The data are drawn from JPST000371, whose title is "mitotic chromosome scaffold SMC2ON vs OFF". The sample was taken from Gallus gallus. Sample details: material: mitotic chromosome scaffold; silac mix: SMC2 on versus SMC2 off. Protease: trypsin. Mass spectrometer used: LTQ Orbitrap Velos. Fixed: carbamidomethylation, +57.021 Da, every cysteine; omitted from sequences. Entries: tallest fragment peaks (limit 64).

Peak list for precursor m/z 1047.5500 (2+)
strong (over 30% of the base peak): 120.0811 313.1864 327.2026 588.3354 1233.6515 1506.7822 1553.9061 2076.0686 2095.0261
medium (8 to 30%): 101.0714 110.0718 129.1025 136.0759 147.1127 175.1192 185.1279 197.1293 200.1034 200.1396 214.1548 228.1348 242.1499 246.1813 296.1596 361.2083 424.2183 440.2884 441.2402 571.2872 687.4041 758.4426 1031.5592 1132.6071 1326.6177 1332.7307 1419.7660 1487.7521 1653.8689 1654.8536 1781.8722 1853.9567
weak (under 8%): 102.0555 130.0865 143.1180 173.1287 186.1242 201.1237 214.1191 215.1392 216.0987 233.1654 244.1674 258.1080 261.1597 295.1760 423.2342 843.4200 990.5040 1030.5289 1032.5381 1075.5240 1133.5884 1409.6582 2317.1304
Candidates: {"QLAQFSSVTTCLAVGGLDVK": 0.99}
Theoretical neutral mass: 2093.0827 Da
Bonds covered: 14 of 19
Observed mass: 2093.085 Da
Stretches of unproven order: Q1-L2, F5-S6, C11-L12, G15-L17
Assigned peaks: 101.0714 a(1), 120.0811 F immonium, 129.1025 y(1)-H2O, 130.0865 y(1)-NH3, 147.1127 y(1), 173.1287 VT-CO internal, 185.1279 LA internal, 200.1034 AQ internal, 201.1237 VT internal, 214.1191 VGG internal, 214.1548 a(2), 228.1348 AVG internal, 242.1499 b(2), 246.1813 y(2), 295.1760 b(3)-H2O, 296.1596 b(3)-NH3, 313.1864 b(3), 327.2026 VGGL internal, 361.2083 y(3), 423.2342 b(4)-H2O, 424.2183 b(4)-NH3, 441.2402 b(4), 571.2872 b(5)-NH3, 588.3354 y(6), 687.4041 y(7), 758.4426 y(8), 1031.5592 y(10), 1132.6071 y(11), 1233.6515 y(12), 1332.7307 y(13), 1419.7660 y(14), 1506.7822 b(14), 1653.8689 y(16)